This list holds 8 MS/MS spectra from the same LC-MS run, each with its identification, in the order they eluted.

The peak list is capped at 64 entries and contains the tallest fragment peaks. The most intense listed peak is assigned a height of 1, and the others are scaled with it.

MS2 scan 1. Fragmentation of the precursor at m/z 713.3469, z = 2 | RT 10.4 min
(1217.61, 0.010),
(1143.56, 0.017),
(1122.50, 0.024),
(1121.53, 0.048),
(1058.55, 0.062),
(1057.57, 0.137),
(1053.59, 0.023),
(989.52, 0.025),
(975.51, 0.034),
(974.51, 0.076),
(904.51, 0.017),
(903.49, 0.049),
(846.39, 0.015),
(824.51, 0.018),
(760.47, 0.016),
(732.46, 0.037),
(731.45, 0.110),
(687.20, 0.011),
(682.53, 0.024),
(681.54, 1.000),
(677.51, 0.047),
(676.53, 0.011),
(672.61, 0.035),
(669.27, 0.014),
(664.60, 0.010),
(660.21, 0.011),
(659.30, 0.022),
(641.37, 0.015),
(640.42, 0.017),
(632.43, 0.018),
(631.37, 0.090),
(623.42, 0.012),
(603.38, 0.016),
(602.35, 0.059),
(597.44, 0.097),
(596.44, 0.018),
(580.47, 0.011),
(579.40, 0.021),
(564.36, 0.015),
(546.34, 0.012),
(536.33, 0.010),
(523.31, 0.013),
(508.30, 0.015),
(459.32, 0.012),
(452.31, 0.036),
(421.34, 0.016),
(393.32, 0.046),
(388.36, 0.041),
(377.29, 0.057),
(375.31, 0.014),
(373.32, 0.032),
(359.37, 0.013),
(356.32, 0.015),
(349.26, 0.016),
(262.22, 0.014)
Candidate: (itraq8)-M(ox)AGDETQPTR
Chance of being right: 0.90
Close rivals: none close
Bonds covered: 5 of 9; Source protein: Splicing regulatory glutamine/lysine-rich protein 1 (Srek1, Q9JKL7); Position in protein: 101-110
Peak annotations:
373.32 → y3
452.31 → b1
602.35 → y5
603.38 → y5 iso1
677.51 → b4-H2O
731.45 → y6
732.46 → y6 iso1
903.49 → y8
904.51 → y8 iso1
974.51 → y9
975.51 → y9 iso1
1053.59 → b7

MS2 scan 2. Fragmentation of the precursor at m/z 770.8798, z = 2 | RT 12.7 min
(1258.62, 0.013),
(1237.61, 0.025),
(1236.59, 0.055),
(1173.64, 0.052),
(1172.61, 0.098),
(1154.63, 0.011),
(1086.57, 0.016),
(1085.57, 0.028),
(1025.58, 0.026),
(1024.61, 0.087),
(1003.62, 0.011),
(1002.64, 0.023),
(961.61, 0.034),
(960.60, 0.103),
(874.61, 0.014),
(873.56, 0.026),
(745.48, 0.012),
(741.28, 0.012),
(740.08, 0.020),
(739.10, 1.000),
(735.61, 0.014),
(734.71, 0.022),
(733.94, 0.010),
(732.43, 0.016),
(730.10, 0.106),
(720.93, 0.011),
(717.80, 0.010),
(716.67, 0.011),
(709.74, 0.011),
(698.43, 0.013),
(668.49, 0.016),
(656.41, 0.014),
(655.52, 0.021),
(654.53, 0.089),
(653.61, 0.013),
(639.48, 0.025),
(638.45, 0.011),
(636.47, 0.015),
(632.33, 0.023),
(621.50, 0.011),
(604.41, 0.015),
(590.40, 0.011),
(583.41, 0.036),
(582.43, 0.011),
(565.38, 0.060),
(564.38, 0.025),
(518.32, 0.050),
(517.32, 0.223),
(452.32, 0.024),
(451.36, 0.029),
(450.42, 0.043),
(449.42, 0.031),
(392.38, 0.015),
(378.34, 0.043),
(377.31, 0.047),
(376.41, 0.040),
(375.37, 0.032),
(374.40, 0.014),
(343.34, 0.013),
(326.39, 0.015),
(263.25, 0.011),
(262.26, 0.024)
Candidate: (itraq8)-SM(ox)EQLDSSPAR
Chance of being right: 0.90
Close rivals: none close
Bonds covered: 4 of 10; Source protein: DSN1 component of MIS12 kinetochore complex (Dsn1, A0A8I6AFX7); Position in protein: 326-336
Peak annotations:
517.32 → y5
518.32 → y5 iso1
632.33 → y6
873.56 → y8
874.61 → y8 iso1
1002.64 → y9
1003.62 → y9 iso1
1024.61 → b6
1025.58 → b6 iso1

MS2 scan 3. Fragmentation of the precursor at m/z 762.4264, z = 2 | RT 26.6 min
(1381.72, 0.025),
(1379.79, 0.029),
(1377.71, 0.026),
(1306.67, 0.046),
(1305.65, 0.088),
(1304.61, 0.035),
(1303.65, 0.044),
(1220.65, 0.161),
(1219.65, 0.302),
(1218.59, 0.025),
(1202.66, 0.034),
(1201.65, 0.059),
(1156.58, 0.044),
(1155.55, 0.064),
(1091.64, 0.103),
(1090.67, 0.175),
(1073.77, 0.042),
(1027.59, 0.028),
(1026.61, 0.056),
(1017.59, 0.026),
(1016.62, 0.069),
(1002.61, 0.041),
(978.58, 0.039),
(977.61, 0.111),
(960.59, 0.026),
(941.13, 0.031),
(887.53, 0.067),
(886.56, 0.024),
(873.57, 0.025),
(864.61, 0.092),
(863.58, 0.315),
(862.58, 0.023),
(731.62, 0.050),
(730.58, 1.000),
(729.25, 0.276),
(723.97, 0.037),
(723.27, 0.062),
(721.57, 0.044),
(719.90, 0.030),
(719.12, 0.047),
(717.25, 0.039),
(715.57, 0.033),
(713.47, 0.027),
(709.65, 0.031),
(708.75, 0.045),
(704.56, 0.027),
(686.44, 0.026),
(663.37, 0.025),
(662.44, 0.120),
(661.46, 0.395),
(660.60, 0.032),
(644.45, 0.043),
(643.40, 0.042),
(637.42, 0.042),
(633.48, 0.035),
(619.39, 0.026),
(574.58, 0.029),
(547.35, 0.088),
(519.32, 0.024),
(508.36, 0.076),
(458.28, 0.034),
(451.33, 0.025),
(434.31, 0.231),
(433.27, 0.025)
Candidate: (itraq8)-ELNPEEGK(itraq8)
Chance of being right: 0.99
Close rivals: none close
Bonds covered: 6 of 7; Source protein: Microtubule-actin cross-linking factor 1 (Macf1, D3ZHV2); Position in protein: 3891-3898
Peak annotations:
433.27 → y1-H2O
434.31 → b1
451.33 → y1
508.36 → y2
519.32 → a2
547.35 → b2
619.39 → y3-H2O
633.48 → a3
637.42 → y3
643.40 → b3-H2O
644.45 → b3-NH3
661.46 → b3
662.44 → b3 iso1
863.58 → y5
864.61 → y5 iso1
887.53 → b5
960.59 → y6-NH3
977.61 → y6
978.58 → y6 iso1
1016.62 → b6
1017.59 → b6 iso1
1090.67 → y7
1091.64 → y7 iso1

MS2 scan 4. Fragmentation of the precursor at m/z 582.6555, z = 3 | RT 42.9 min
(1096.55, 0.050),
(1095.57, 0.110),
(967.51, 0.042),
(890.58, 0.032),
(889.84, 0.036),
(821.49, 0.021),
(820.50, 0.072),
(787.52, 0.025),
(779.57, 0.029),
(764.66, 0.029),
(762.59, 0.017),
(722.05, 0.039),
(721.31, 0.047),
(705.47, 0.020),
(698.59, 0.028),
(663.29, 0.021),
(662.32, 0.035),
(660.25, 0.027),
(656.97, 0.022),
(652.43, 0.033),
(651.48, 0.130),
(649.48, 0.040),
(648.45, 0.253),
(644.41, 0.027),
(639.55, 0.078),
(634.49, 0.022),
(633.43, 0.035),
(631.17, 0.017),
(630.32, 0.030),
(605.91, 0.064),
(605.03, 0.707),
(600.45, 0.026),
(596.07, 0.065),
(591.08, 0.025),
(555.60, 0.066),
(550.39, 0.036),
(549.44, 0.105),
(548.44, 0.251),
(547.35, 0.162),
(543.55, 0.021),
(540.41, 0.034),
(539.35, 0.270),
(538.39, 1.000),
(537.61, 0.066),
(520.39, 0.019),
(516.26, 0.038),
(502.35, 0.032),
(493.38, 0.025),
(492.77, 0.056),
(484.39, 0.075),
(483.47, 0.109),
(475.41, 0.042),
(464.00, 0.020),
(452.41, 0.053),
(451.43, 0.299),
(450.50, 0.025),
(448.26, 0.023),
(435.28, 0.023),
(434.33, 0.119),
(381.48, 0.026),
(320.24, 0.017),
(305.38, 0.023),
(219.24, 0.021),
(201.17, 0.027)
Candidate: (itraq8)-ELTGDM(ox)QLSK(itraq8)
Chance of being right: 0.99
Close rivals: none close
Bonds covered: 8 of 9; Source protein: Activating signal cointegrator 1 complex subunit 3 (Ascc3, F1LPQ2); Position in protein: 564-573
Peak annotations:
434.33 → b1
435.28 → b1 iso1
451.43 → y1
452.41 → y1 iso1
538.39 → y2
539.35 → y2 iso1
547.35 → b2
548.44 → b7 2+
600.45 → y8 2+
605.03 → b8 2+
633.43 → y3-H2O
648.45 → b3 or b9 2+
651.48 → y3
652.43 → y3 iso1
656.97 → y9 2+
705.47 → b4
779.57 → y4
820.50 → b5
821.49 → b5 iso1
967.51 → b6
1095.57 → b7
1096.55 → b7 iso1

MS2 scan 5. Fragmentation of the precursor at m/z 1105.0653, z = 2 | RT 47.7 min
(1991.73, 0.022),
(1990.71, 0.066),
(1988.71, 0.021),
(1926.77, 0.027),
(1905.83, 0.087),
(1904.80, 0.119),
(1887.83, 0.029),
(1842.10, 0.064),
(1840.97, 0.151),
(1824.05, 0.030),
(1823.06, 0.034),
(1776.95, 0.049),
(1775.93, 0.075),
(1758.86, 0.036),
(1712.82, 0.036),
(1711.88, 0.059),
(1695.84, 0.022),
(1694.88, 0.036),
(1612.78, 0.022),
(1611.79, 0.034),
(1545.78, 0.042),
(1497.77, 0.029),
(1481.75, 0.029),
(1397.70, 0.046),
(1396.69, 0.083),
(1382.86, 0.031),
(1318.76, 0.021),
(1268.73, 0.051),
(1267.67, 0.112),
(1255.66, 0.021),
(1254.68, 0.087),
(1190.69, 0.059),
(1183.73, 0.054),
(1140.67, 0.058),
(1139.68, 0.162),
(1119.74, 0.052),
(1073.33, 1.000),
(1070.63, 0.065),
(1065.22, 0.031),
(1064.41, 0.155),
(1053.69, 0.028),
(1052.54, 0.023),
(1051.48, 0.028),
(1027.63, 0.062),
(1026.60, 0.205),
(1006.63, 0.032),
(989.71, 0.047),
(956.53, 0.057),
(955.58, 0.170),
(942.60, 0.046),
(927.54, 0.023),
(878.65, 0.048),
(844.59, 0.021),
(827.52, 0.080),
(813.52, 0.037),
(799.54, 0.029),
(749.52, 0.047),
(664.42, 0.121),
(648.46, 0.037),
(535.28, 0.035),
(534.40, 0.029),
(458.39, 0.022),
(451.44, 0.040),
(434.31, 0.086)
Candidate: (itraq8)-ETEYQALQETNM(ox)K(itraq8)
Chance of being right: 0.99
Close rivals: none close
Bonds covered: 12 of 12
Peak annotations:
434.31 → b1
451.44 → y1
535.28 → b2
664.42 → b3
799.54 → a4
813.52 → y4
827.52 → b4
927.54 → a5
942.60 → y5
955.58 → b5
956.53 → b5 iso1
1026.60 → b6
1027.63 → b6 iso1
1053.69 → y6-NH3
1070.63 → y6
1139.68 → b7
1140.67 → b7 iso1
1183.73 → y7
1254.68 → y8
1255.66 → y8 iso1
1267.67 → b8
1268.73 → b8 iso1
1382.86 → y9
1396.69 → b9
1397.70 → b9 iso1
1497.77 → b10
1545.78 → y10
1611.79 → b11
1612.78 → b11 iso1
1758.86 → b12
1775.93 → y12
1776.95 → y12 iso1

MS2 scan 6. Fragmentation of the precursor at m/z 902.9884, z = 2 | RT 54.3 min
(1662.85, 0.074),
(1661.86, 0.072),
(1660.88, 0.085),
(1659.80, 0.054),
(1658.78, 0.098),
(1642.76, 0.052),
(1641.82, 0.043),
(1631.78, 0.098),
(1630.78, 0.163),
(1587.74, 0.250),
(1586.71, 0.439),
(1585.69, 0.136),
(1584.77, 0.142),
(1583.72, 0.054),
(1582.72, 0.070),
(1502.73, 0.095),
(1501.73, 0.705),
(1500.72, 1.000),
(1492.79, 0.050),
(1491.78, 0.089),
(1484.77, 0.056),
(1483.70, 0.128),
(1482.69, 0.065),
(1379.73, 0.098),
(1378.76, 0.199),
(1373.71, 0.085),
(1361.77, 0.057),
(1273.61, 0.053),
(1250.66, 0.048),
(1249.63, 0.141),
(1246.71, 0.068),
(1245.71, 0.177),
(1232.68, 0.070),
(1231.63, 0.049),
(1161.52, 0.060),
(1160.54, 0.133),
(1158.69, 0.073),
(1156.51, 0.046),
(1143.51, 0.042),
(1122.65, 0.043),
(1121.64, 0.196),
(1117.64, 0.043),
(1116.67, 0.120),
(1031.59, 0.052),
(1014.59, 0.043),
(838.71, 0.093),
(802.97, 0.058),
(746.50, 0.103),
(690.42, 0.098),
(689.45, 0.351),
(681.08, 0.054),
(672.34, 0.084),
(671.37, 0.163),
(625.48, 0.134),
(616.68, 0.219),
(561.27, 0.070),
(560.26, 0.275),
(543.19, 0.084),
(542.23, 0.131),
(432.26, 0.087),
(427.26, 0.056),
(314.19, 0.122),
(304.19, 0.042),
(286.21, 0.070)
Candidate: (ac)-SALLEQK(itraq8)EQQER
Chance of being right: 0.99
Close rivals: none close
Bonds covered: 11 of 11
Peak annotations:
304.19 → y2
314.19 → b3
427.26 → b4
432.26 → y3
542.23 → y4-H2O
560.26 → y4
561.27 → y4 iso1
625.48 → y7 2+
671.37 → y5-H2O
689.45 → y5
690.42 → y5 iso1
746.50 → y9 2+
802.97 → y10 2+
838.71 → y11 2+
1116.67 → b7
1117.64 → b7 iso1
1121.64 → y6
1122.65 → y6 iso1
1231.63 → y7-H2O
1232.68 → y7-NH3
1245.71 → b8
1246.71 → b8 iso1
1249.63 → y7
1250.66 → y7 iso1
1361.77 → y8-NH3
1373.71 → b9
1378.76 → y8
1379.73 → y8 iso1
1491.78 → y9
1492.79 → y9 iso1
1630.78 → b11
1631.78 → b11 iso1

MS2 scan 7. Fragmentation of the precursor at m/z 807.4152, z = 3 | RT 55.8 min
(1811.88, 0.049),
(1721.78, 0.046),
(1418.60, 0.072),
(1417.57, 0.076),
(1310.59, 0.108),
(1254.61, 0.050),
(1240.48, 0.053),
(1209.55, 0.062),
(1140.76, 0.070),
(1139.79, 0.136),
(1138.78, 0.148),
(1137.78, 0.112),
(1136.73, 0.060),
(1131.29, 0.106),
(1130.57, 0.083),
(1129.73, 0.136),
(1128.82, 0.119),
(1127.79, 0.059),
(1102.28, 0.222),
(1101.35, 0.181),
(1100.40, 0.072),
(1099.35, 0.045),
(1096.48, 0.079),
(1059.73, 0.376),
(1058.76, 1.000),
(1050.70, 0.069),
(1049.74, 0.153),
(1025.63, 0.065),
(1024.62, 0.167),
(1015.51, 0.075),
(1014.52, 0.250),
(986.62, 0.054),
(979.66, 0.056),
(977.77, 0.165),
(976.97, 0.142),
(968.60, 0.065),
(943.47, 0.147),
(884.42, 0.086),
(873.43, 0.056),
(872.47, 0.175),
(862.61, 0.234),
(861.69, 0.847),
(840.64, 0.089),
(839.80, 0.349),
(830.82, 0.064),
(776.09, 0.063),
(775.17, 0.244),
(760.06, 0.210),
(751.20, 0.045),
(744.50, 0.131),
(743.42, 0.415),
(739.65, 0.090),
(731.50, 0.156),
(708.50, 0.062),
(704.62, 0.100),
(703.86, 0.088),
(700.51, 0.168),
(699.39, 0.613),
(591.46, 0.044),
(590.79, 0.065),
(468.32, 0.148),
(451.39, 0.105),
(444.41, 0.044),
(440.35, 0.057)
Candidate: (itraq8)-YC(cam)DEAAPERPLDFTK(itraq8)
Chance of being right: 0.99
Close rivals: none close
Bonds covered: 9 of 14; Source protein: Nucleolar complex protein 3 homolog (Noc3l, D4AB23); Position in protein: 778-792
Peak annotations:
440.35 → a1
451.39 → y1
468.32 → b1
590.79 → y7 2+
699.39 → y3
700.51 → y3 iso1
703.86 → y9 2+
739.65 → y10 2+
743.42 → b3
744.50 → b3 iso1
775.17 → y11 2+
839.80 → y12 2+
861.69 → b12 2+
872.47 → b4
873.43 → b4 iso1
943.47 → b5
1014.52 → b6
1015.51 → b6 iso1
1024.62 → y6
1025.63 → y6 iso1
1240.48 → b8
1721.78 → b12

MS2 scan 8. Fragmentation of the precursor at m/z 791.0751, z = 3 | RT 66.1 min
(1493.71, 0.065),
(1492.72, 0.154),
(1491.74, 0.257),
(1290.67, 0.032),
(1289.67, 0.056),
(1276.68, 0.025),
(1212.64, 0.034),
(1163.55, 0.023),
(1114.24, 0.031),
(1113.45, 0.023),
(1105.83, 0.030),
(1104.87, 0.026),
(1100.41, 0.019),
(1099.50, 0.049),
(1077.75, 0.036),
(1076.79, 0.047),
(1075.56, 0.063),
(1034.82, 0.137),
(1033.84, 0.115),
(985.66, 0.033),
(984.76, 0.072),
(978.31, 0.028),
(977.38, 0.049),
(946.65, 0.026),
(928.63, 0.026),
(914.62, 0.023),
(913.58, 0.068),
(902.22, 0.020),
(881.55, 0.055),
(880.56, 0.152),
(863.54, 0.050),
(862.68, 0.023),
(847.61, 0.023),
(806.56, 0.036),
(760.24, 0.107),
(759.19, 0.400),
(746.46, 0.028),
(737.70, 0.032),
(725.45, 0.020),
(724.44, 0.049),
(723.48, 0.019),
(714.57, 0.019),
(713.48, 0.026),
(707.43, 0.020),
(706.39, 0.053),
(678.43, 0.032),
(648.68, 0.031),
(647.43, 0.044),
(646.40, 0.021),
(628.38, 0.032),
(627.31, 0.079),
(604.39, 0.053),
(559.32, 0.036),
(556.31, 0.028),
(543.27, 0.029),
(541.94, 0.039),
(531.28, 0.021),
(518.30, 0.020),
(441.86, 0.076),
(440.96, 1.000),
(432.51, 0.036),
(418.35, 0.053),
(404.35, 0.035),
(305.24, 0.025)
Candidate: (itraq8)-VNEISVEVDSDPRAAYFR
Chance of being right: 0.99
Close rivals: none close
Bonds covered: 11 of 17; Source protein: Multifunctional protein CAD (Cad, A0A8I5ZMM2); Position in protein: 2284-2301
Peak annotations:
404.35 → b1
440.96 → y7 2+
518.30 → b2
541.94 → y9 2+
556.31 → y4
627.31 → y5
628.38 → y5 iso1
647.43 → b3
713.48 → y12 2+
746.46 → b11 2+
806.56 → y14 2+
847.61 → b5
880.56 → y7
881.55 → y7 iso1
946.65 → b6
977.38 → y8-H2O
978.31 → y8-H2O iso1
1075.56 → b7
1289.67 → b9
1290.67 → b9 iso1
1491.74 → b11
1492.72 → b11 iso1

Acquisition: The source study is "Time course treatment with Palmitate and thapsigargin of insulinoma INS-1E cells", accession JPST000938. Source species: Rattus rattus. Conditions of this sample: material: INS-1E insulinoma cells; strain: INS-1E. Cleaved with trypsin. Instrument: LTQ Orbitrap Velos; fragmentation: CID. Fragment masses are of low resolution, good to about 0.5 m/z.